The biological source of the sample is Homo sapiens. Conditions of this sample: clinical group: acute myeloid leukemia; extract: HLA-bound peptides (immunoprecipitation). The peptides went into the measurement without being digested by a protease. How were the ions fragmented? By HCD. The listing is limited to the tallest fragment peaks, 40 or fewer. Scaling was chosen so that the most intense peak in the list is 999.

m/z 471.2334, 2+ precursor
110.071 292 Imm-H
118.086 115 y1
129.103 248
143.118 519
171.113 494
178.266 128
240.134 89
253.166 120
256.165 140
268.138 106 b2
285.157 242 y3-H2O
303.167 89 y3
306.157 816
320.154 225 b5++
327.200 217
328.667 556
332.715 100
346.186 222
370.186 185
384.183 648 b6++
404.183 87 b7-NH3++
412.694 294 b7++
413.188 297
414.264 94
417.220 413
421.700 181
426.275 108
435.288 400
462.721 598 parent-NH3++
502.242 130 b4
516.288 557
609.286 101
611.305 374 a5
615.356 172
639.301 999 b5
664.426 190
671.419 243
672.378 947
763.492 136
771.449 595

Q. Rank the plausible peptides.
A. {"[-17.0265]-QRFSHQGV": "98%"}

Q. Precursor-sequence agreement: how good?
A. The theoretical value, m/z 471.2330, yields a relative error of +0.8 ppm.